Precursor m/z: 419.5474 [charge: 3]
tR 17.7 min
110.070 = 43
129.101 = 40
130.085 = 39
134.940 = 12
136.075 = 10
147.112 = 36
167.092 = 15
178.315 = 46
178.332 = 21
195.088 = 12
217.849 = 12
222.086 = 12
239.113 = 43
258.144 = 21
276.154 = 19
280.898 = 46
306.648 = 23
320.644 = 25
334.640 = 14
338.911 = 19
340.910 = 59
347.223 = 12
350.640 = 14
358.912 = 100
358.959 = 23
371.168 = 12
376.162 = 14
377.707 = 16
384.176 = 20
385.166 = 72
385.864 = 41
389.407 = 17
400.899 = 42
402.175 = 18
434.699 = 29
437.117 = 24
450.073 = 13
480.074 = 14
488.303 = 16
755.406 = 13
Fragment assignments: 147.11 = y1, 276.15 = y2, 488.30 = y4, 377.71 = y6++, 385.86 = y9+++, 239.11 = b2, 402.18 = b3, 320.64 = b5++, 385.17 = b6++, 434.70 = b7++, 129.10 = y1-H2O, 130.09 = y1-NH3, 258.14 = y2-H2O, 376.16 = b6-H2O++, 110.07 = immonium H, 136.08 = immonium Y
Proposed peptide: THYTHEVLEK (confident)
Modifications: none | Elemental formula: C56H85N15O18 | Precursor mass error: +0.5 ppm | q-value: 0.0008 | Neutral mass: 1255.620 Da

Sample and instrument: Organisms in this study: Yarrowia lipolytica and Rhodotorula toruloides. Conditions of this sample: strain: IFO0880; material: cells; method: label-free data-dependent acquisition, Orbitrap Fusion Lumos. The proteins had been digested by trypsin. Fragmented using HCD.